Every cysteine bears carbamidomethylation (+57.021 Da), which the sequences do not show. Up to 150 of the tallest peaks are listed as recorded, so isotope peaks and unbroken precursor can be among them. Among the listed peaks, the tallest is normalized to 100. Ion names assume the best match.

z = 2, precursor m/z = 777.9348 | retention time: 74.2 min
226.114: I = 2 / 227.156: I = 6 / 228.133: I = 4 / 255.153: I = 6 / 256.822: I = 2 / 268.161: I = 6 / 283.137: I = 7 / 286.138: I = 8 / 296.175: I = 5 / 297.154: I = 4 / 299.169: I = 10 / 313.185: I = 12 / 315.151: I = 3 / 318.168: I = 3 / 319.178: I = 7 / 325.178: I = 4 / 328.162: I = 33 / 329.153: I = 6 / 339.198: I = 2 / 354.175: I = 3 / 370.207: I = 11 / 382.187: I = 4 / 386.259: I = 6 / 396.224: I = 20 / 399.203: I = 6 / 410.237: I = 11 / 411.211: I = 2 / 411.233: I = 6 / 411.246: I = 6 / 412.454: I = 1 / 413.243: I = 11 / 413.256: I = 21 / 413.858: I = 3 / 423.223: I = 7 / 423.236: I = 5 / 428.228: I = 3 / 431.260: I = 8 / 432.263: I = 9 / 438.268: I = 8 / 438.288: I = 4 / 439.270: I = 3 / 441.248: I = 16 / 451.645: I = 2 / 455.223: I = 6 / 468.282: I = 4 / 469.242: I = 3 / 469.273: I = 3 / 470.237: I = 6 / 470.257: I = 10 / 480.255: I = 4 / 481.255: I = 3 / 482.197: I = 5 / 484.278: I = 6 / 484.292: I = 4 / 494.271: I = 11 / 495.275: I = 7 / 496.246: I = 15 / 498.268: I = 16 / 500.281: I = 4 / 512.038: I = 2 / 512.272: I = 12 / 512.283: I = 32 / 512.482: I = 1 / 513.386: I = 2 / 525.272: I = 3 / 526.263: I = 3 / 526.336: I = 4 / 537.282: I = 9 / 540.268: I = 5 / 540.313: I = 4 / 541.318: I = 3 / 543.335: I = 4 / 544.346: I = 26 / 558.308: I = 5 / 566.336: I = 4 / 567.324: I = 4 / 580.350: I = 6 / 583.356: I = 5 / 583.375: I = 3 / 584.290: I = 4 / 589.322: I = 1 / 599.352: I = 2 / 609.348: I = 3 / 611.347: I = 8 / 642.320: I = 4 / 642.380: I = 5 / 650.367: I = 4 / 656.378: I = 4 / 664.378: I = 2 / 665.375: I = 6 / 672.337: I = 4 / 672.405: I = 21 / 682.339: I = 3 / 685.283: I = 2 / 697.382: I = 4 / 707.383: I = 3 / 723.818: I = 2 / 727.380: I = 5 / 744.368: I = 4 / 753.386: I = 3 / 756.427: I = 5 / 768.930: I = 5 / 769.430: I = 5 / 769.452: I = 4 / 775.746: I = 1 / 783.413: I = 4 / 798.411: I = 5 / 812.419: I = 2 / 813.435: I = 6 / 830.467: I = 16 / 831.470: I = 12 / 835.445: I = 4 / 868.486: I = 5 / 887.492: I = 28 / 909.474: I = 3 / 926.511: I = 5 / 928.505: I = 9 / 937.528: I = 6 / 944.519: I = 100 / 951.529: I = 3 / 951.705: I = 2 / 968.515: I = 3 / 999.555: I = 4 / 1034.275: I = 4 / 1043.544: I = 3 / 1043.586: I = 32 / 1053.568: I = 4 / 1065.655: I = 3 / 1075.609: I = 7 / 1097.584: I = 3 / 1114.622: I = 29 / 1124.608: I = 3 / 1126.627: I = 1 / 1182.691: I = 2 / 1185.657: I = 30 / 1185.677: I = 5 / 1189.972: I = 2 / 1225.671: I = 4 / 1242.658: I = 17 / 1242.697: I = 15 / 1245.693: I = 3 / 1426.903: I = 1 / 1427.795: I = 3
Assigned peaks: 431.260 [y4]; 544.346 [y5 +L]; 672.405 [y7 +GA]; 830.467 [y9 +GT]; 887.492 [y10 +G]; 944.519 [y11 +G]; 1043.586 [y12 +V]; 1114.622 [y13 +A]; 1185.657 [y14 +A]; 1242.697 [y15 +G]; 313.185 [b4]; 370.207 [b5 +G]; 441.248 [b6 +A]; 512.283 [b7 +A]; 611.347 [b8 +V]; 1124.608 [b15]; 756.427 [y8-NH3]; 813.435 [y9-NH3]; 926.511 [y11-H2O]; 1097.584 [y13-NH3]; 1225.671 [y15-NH3]; 423.236 [b6-H2O]; 494.271 [b7-H2O]; 650.367 [b9-H2O]; 707.383 [b10-H2O]; 583.356 [a8]; 768.930 [p-H2O^2]; 228.133 [internal-AVG]; 299.169 [internal-GAAV]; 495.275 [b7-H2O isotope]; 769.430 [p-H2O^2 isotope]; 831.470 [y9 isotope]
Sequences that fit:
1. GAAIGAAVGGGTGALIGNK 99%
PTMs: none | Chemical formula: C66H115N21O22 | Calculated monoisotopic mass: 1553.8526 Da | Bonds covered: 10 of 18 | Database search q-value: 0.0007 | Measured neutral mass: 1553.855 Da | Cleavage: one end was not made by the enzyme

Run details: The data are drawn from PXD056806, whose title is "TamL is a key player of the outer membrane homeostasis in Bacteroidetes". The analysed material came from Flavobacterium johnsoniae. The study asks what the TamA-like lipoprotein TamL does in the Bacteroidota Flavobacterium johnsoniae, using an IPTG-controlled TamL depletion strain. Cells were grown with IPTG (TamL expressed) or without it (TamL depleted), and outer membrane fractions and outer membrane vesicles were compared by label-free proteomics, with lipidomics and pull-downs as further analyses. Recorded for this sample: medium: CYE medium. The peptides result from digestion with trypsin. Source instrument: timsTOF Pro.